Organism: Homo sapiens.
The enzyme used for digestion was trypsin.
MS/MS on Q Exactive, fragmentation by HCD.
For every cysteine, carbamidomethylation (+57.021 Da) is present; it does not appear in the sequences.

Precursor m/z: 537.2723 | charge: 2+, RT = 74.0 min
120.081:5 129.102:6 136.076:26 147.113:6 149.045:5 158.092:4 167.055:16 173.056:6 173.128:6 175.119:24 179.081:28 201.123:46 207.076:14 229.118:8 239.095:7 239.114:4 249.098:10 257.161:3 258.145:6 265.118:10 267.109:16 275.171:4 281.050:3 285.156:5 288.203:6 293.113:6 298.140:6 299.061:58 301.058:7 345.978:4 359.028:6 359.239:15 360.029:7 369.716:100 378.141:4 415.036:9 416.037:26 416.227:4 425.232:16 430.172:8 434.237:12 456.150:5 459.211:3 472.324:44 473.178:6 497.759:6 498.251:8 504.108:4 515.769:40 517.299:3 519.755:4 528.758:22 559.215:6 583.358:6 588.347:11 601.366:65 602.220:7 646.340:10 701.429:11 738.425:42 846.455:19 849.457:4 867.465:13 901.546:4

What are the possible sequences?
(+43.01)-YEHELALR
Estimated confidence: high

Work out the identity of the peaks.
136.08 imm Y
158.09 y1-NH3
175.12 y1
179.08 a1
207.08 b1
239.11 int(EH-CO)
249.10 int(EH-H2O)
267.11 int(EH)
288.20 y2
359.24 y3
369.72 y6++
425.23 y7-H2O++
434.24 y7++
472.32 y4
473.18 b3
528.76 parent-NH3++
583.36 y5-H2O
601.37 y5
602.22 b4
738.43 y6
849.46 y7-H2O
867.47 y7

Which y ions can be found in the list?
y1, y2, y3, y4, y5, y6 and y7.

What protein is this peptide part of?
Keratin, type I cytoskeletal 16 (KRT16, P08779), residues 206 to 213.

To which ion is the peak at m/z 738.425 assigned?
That's y6 at m/z 738.425, in other words the last 6 residues (HELALR), charge 1+.

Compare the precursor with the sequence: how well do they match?
With a calculated m/z of 537.2724, the error comes to -0.1 ppm.